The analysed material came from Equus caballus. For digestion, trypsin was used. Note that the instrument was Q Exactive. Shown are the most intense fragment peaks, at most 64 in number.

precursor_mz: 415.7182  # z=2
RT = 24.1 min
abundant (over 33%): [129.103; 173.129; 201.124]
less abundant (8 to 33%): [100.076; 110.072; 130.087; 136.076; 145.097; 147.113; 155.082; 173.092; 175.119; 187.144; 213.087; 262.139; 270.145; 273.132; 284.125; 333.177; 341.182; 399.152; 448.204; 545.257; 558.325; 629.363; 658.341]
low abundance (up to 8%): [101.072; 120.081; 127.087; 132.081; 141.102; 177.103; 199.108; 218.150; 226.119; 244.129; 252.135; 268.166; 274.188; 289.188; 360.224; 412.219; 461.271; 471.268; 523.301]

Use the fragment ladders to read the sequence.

The precursor is at m/z 415.7182, its charge is 2+, and its neutral mass is 829.422 Da.

Series: y; read from: C-terminus; start: water plus a proton (19.018):
y1 147.113: +128.095 = K
y2 262.139: +115.026 = D
y3 333.177: +71.038 = A
y4 448.204: +115.027 = D
y5 545.257: +97.053 = P
y6 658.341: +113.084 = L/I
From the last y ion to the intact peptide (MH+): 172.09 = possibly A + T (order not shown)

Combined: <gap 172.09>LPDADK. These steps give only the mass of each gap. Each L may be isoleucine.

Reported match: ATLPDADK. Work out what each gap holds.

AT weighs 172.085, for the gap of 172.09.
Its calculated mass is 829.418 Da, and the precursor gives 829.422.

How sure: 99%
Explained peaks: 147.113 (y1), 262.139 (y2), 333.177 (y3), 448.204 (y4), 545.257 (y5), 273.132 (y5^2), 658.341 (y6), 173.092 (b2), 129.103 (y1-H2O), 130.087 (y1-NH3), 244.129 (y2-H2O), 155.082 (b2-H2O), 268.166 (b3-H2O), 145.097 (a2), 284.125 (internal PDA), 399.152 (internal PDAD)
Apparently also in the isolation window: SLAPTAAAK/2 at m/z 415.24, with 201.124 (b2), 218.150 (y2), 289.188 (y3), 360.224 (y4), 461.271 (y5), 558.325 (y6), 629.363 (y7)